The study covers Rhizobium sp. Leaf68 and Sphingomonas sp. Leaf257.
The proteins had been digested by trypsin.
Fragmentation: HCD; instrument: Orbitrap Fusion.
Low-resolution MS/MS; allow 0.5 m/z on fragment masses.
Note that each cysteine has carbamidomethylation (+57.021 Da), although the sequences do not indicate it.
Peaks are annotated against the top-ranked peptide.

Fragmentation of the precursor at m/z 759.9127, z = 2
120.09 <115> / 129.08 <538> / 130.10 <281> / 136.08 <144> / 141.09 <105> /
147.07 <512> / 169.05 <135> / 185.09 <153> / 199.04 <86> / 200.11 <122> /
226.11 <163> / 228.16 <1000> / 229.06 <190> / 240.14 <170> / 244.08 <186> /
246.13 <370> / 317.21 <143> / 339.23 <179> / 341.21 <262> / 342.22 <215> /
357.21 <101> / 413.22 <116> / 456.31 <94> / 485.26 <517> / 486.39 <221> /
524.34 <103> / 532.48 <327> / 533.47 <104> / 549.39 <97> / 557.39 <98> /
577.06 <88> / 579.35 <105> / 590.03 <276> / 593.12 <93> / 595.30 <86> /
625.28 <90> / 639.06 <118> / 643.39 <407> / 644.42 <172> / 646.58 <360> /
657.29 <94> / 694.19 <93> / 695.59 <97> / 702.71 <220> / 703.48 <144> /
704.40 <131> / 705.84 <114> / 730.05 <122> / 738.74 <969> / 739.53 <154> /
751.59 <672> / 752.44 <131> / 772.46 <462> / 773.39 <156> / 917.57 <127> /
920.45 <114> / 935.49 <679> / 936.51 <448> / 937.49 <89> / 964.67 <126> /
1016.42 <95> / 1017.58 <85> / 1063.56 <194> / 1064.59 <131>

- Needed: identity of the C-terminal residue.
  That is lysine (K).

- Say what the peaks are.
  147.07 y1, 246.13 y2, 317.21 y3, 485.26 y5, 643.39 y7, 772.46 y8, 935.49 y9, 1063.56 y10, 532.48 y10(2+), 590.03 y11(2+), 646.58 y12(2+), 228.16 b2, 341.21 b3, 456.31 b4, 129.08 y1-H2O, 1016.42 b9-H2O, 200.11 a2, 136.08 immonium Y, 486.39 y5 13C, 644.42 y7 13C, 773.39 y8 13C, 936.51 y9 13C, 1064.59 y10 13C

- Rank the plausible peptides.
  (carb)-AILDKYEGTPAAVK
ID confidence: 85%
Not ruled out: other 15%

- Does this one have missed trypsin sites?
  Yes: after K5 (1 in all).

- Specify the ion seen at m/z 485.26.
  The ion y5 accounts for m/z 485.26: the last 5 residues (PAAVK), charge 1+.

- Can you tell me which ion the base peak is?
  The ion b2 accounts for m/z 228.16: the first 2 residues (AI), charge 1+.

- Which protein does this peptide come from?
  fructose-bisphosphate aldolase (NS258_06690, A0A147JAR3, Sphingomonas sanguinis), residues 7 to 20; number of other genes with the same peptide: 2.